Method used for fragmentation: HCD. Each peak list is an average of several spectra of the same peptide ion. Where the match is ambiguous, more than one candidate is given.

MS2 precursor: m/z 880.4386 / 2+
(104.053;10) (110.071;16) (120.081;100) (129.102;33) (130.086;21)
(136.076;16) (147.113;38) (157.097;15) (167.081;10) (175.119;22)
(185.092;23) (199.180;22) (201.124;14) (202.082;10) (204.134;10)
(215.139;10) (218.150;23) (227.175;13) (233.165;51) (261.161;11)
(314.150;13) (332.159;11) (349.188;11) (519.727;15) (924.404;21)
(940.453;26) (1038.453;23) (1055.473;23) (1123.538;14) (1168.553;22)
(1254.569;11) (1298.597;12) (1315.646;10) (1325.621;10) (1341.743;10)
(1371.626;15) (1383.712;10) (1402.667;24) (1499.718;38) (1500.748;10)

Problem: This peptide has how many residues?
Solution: 15 amino acid residues.

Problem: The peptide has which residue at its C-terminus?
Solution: Lysine, i.e. K.

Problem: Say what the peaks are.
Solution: 147.113 y1 +K, 218.150 y2 +A, 349.188 y3 +M, 940.453 y8, 1055.473 y9 +D, 1168.553 y10 +I, 1315.646 y11 +F, 1402.667 y12 +S, 1499.718 y13 +P, 261.161 b2 +FL, 1298.597 b11, 129.102 y1-H2O, 130.086 y1-NH3, 201.124 y2-NH3, 332.159 y3-NH3, 1038.453 y9-NH3, 519.727 y9-NH3²⁺, 233.165 a2, 157.097 int(PS-CO), 167.081 int(PS-H2O), 185.092 int(PS), 104.053 immonium M, 120.081 immonium F

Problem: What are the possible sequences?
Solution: FLPSFIDNIDNLMAK plus a sodium ion in place of a proton (+21.982 Da), site not determined
How sure: 0.99

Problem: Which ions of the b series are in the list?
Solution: b2 and b11.

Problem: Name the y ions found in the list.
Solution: y1, y2, y3, y8, y9, y10, y11, y12 and y13.

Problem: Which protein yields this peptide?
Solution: Sulfite reductase [NADPH] hemoprotein beta-component (cysI, P17846), residues 450 to 464.